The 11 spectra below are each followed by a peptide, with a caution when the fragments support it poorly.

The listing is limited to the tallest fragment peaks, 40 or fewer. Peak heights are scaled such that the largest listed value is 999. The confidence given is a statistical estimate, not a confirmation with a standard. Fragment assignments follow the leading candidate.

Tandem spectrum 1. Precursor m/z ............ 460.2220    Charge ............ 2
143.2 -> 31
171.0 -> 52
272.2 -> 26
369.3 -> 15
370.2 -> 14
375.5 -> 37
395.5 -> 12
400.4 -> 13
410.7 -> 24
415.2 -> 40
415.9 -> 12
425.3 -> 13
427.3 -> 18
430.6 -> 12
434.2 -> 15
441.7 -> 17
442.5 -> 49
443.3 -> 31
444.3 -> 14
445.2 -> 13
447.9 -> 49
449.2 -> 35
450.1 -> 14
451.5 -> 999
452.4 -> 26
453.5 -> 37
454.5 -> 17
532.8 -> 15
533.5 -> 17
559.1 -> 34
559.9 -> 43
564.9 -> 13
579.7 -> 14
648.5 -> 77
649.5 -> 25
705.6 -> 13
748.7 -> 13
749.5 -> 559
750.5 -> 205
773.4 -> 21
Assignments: {"y6": 648.5, "y7 +T": 749.5, "y7^2": 375.5, "b2 +GI": 171.0, "b3 +T": 272.2, "b8": 773.4, "a2": 143.2, "precursor-18^2": 451.5, "y6 isotope": 649.5, "y7 isotope": 750.5}
Assignment: GITDADAEK
Probability correct: 55%

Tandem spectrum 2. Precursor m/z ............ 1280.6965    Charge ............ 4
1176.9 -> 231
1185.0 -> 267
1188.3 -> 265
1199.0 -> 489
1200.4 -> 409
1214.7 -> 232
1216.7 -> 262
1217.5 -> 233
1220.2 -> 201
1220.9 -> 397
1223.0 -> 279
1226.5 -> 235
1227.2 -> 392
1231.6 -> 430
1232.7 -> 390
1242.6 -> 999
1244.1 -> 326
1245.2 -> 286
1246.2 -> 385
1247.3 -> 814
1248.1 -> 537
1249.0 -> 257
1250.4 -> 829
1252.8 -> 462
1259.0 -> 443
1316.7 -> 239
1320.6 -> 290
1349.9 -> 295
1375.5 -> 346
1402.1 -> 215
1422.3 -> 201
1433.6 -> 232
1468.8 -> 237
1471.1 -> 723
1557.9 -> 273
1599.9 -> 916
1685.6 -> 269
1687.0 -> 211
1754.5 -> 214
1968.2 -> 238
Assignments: -
Assignment: not identified

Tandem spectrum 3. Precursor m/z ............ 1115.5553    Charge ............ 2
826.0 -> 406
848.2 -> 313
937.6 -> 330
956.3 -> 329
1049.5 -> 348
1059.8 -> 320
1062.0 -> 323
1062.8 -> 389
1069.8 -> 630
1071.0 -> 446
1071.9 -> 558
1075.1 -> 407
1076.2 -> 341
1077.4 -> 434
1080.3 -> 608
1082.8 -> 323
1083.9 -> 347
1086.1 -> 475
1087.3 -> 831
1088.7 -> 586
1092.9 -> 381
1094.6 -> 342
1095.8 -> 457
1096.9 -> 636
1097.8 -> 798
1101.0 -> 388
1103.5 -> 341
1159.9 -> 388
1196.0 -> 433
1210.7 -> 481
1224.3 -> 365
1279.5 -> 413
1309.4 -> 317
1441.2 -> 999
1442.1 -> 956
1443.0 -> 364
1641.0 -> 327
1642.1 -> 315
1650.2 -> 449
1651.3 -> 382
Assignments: -
Assignment: no peptide assigned

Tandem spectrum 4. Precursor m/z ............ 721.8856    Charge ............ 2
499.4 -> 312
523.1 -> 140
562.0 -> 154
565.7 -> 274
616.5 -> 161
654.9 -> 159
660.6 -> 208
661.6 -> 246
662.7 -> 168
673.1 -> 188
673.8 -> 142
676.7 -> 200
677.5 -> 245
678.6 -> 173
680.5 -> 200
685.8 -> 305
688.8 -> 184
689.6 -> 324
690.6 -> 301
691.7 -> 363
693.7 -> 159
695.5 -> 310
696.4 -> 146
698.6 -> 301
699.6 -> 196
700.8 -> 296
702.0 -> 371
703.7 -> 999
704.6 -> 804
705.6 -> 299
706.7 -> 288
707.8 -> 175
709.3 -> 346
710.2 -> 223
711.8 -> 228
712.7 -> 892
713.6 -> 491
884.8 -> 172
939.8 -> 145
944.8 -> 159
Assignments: -
Assignment: no peptide assigned

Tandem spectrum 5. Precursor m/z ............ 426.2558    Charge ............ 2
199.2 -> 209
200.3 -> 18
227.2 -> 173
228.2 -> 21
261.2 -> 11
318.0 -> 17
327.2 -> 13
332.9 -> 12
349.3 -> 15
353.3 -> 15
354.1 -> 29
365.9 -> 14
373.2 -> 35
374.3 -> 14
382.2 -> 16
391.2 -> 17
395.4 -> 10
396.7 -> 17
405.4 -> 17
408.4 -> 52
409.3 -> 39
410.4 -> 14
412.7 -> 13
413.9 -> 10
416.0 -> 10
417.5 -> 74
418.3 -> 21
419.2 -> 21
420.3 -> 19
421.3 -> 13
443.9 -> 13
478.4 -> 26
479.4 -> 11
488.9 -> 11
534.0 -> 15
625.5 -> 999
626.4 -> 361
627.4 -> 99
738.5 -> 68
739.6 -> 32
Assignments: -
Assignment: no peptide assigned

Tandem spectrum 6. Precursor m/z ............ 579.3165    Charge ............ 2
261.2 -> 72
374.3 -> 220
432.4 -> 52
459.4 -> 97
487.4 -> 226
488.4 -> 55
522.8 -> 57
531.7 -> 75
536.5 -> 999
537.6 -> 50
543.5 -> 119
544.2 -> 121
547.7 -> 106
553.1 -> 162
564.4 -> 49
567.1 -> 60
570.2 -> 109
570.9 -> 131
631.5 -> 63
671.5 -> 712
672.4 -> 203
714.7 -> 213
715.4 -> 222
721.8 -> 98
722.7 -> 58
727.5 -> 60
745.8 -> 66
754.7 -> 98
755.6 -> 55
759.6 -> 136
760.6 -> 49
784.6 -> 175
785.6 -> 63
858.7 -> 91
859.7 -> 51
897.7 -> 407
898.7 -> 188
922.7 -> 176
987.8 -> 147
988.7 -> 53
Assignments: {"y6": 671.5, "y7 +L": 784.6, "y8 +L": 897.7, "y9^2 +M[+15.9949]": 522.8, "b2 +IM[+15.9949]": 261.2, "b3 +L": 374.3, "b4 +L": 487.4, "a4": 459.4, "precursor-18^2": 570.2, "b4 isotope": 488.4, "y6 isotope": 672.4, "y7 isotope": 785.6, "y8 isotope": 898.7}
Assignment: IM[+15.9949]LLPESNPK
Probability correct: 70%

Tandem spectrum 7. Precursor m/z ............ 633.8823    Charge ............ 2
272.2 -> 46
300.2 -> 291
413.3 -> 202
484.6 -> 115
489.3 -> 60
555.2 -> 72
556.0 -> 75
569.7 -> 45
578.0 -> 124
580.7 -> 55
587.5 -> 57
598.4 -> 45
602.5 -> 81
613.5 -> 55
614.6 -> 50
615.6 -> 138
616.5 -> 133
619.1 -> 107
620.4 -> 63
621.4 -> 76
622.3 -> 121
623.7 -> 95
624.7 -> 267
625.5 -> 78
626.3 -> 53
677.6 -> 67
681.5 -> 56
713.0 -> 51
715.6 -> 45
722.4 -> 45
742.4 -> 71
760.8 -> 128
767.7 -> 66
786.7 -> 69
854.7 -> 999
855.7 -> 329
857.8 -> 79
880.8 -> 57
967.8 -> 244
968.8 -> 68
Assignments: -
Assignment: unassigned

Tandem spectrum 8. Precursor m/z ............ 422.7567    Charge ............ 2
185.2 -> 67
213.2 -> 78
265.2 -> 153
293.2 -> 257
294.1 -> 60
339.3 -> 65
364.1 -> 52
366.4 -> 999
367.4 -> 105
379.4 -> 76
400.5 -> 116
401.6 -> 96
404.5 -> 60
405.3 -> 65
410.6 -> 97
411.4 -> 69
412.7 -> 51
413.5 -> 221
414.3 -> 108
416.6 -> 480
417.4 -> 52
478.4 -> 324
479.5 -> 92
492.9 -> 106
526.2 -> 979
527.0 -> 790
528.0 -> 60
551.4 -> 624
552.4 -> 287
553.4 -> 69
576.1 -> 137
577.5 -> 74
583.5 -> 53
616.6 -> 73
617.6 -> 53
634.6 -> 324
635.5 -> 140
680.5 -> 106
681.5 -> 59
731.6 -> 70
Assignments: {"y3 +FGR": 379.4, "y4 +V": 478.4, "y5 +V": 577.5, "y6 +G": 634.6, "y7 +P": 731.6, "y7^2": 366.4, "y4 isotope": 479.5, "y6 isotope": 635.5}
Assignment: LPGVVFGR
Probability correct: 80%

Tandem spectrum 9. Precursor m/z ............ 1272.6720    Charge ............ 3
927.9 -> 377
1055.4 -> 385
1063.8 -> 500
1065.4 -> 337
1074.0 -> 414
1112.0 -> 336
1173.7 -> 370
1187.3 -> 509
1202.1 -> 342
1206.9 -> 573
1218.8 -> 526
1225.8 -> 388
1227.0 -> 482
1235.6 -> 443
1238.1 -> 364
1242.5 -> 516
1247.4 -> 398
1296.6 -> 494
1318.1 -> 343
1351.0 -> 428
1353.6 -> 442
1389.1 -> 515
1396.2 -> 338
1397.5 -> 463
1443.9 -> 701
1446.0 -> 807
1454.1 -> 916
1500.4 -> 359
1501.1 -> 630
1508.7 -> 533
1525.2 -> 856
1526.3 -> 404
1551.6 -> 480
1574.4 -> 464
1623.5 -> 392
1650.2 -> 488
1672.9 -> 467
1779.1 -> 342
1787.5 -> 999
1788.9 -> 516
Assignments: {"y9": 927.9, "y11 +AL": 1112.0, "y12 +D": 1227.0, "y15 +GGI": 1454.1, "y16 +A": 1525.2, "b27^2": 1353.6, "b28^2 +A": 1389.1, "b31^2 +LVI": 1551.6, "y16 isotope": 1526.3}
Assignment: INGGDDVFIGDITKPESLSDAFAGGIDALVILTSAVPK
Probability correct: 60%

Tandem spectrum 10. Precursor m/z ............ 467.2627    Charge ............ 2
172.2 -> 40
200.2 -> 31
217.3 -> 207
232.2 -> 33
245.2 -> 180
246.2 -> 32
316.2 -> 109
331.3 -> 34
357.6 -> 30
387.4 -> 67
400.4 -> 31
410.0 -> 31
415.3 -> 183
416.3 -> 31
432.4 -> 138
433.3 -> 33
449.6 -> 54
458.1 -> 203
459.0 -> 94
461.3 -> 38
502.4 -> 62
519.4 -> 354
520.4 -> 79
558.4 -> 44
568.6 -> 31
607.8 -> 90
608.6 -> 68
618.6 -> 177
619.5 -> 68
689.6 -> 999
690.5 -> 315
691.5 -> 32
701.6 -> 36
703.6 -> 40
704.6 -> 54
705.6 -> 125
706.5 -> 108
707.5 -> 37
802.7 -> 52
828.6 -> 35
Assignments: {"y4": 432.4, "y5 +S": 519.4, "y6 +V": 618.6, "y7 +A": 689.6, "y8 +I": 802.7, "b2 +MI": 245.2, "b3 +A": 316.2, "b4 +V": 415.3, "a2": 217.3, "a4": 387.4, "precursor-18^2": 458.1, "b4 isotope": 416.3, "y4 isotope": 433.3, "y5 isotope": 520.4, "y6 isotope": 619.5, "y7 isotope": 690.5}
Assignment: MIAVSGSLR
Probability correct: 90%
Mods: none

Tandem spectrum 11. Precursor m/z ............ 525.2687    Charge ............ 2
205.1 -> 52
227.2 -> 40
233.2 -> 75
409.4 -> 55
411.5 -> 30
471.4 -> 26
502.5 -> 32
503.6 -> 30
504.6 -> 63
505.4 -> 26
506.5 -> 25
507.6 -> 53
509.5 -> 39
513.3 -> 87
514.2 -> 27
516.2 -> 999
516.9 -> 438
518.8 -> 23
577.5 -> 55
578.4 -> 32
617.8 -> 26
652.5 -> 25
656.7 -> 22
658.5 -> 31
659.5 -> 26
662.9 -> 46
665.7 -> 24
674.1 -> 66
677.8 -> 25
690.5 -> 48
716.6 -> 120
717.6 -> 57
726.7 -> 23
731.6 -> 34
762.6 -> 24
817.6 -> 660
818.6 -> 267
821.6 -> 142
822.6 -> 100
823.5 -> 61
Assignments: {"y6": 716.6, "y7 +T": 817.6, "b2 +TM": 233.2, "b7": 762.6, "y4-17": 513.3, "a2": 205.1, "precursor-18^2": 516.2, "y4-17 isotope": 514.2, "y6 isotope": 717.6, "y7 isotope": 818.6}
Assignment: TMTGEELLR
Probability correct: 35%

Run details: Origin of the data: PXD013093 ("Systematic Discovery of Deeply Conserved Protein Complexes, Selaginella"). The sample was obtained from Selaginella moellendorffii. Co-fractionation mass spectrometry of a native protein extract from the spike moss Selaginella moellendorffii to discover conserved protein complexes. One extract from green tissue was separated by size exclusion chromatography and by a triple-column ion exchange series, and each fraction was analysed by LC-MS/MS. Cleaved with trypsin. The peptides were measured on Orbitrap Fusion Lumos. Fragment tolerance: 0.5 m/z.